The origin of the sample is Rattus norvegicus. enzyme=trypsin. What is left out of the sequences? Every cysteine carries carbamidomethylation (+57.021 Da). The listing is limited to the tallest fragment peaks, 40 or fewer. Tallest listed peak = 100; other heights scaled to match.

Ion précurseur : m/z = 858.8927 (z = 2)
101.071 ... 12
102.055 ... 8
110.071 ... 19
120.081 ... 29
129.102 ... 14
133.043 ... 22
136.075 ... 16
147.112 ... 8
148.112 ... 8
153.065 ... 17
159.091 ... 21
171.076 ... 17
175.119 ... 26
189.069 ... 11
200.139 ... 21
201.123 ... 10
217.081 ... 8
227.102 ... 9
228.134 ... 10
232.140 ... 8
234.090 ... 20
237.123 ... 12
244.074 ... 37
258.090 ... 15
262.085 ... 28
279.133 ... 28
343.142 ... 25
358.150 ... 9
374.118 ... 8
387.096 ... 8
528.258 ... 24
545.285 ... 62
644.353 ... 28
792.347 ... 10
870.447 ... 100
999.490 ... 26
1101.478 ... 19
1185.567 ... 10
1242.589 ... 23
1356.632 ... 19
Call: CTVNGWEPEVPCLR
Assignment confidence: 99%
Mods: only the fixed ones | Elemental formula: C73H113N21O23S2 | Theoretical neutral mass: 1715.7760 Da | Cleavages seen: 9 of 13 | Observed mass: 1715.771 Da | Residues the ladder does not order: C1-T2, P8-E9, P11-L13
Fragment matches:
101.071 ... 12 [?]
102.055 ... 8 [imm. E]
110.071 ... 19 [?]
120.081 ... 29 [?]
129.102 ... 14 [?]
133.043 ... 22 [a_1]
136.075 ... 16 [?]
147.112 ... 8 [?]
148.112 ... 8 [?]
153.065 ... 17 [?]
159.091 ... 21 [imm. W]
171.076 ... 17 [?]
175.119 ... 26 [y_1]
189.069 ... 11 [?]
200.139 ... 21 [?]
201.123 ... 10 [internal TV]
217.081 ... 8 [?]
227.102 ... 9 [internal EP]
228.134 ... 10 [?]
232.140 ... 8 [?]
234.090 ... 20 [a_2]
237.123 ... 12 [?]
244.074 ... 37 [b_2-H2O]
258.090 ... 15 [internal PC]
262.085 ... 28 [b_2]
279.133 ... 28 [?]
343.142 ... 25 [b_3-H2O]
358.150 ... 9 [internal NGW]
374.118 ... 8 [?]
387.096 ... 8 [?]
528.258 ... 24 [y_4-NH3]
545.285 ... 62 [y_4]
644.353 ... 28 [y_5]
792.347 ... 10 [?]
870.447 ... 100 [y_7]
999.490 ... 26 [y_8]
1101.478 ... 19 [?]
1185.567 ... 10 [y_9]
1242.589 ... 23 [y_10]
1356.632 ... 19 [y_11]